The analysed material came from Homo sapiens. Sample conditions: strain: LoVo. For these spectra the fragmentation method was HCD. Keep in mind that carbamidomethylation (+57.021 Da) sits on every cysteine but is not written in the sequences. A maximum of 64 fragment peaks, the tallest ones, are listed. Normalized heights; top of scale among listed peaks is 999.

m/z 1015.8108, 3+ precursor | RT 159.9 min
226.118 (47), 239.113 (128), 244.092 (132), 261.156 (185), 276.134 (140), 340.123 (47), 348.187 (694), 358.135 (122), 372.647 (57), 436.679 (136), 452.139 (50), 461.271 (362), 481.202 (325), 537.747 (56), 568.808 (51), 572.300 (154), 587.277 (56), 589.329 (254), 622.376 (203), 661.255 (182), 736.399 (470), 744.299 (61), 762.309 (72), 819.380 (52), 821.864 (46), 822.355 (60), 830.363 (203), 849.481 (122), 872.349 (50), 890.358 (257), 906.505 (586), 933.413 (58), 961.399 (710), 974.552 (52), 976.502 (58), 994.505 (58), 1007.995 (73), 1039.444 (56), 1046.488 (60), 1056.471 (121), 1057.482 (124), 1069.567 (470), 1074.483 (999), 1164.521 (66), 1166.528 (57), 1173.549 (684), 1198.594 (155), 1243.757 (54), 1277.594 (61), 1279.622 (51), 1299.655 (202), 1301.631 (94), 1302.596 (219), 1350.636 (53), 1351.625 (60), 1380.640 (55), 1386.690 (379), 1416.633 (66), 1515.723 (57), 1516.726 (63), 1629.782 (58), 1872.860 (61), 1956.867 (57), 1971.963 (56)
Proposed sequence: HTSGYDTQAIVENNESTEYGLFQISNK (0.99)
Calculated mass: 3044.3999 Da
Mass error: +3.5 ppm
Explained intensity: 86%
Bond coverage: 21 of 26
Protein's organism: Homo sapiens
Observed mass: 3044.411 Da
Peak labels:
226.118 47 ?
239.113 128 b2
244.092 132 internal-EN
261.156 185 y2
276.134 140 internal-FQ
340.123 47 internal-ENN-H2O
348.187 694 y3
358.135 122 internal-ENN
372.647 57 b7-H2O++
436.679 136 b8-H2O++
452.139 50 ?
461.271 362 y4
481.202 325 b9++
537.747 56 b10++
568.808 51 ?
572.300 154 y5-NH3
587.277 56 b11++
589.329 254 y5
622.376 203 ?
661.255 182 b6
736.399 470 y6
744.299 61 b7-H2O
762.309 72 b7
819.380 52 ?
821.864 46 ?
822.355 60 ?
830.363 203 b15++
849.481 122 y7
872.349 50 b8-H2O
890.358 257 b8
906.505 586 y8
933.413 58 ?
961.399 710 b9
974.552 52 ?
976.502 58 ?
994.505 58 ?
1007.995 73 ?
1039.444 56 ?
1046.488 60 a10
1056.471 121 b10-H2O
1057.482 124 b10-H2O isotope
1069.567 470 y9
1074.483 999 b10
1164.521 66 ?
1166.528 57 ?
1173.549 684 b11
1198.594 155 y10
1243.757 54 ?
1277.594 61 ?
1279.622 51 ?
1299.655 202 y11
1301.631 94 ?
1302.596 219 b12
1350.636 53 ?
1351.625 60 y24-H2O++
1380.640 55 ?
1386.690 379 y12
1416.633 66 b13
1515.723 57 y13
1516.726 63 y13 isotope
1629.782 58 y14
1872.860 61 y16
1956.867 57 ?
1971.963 56 ?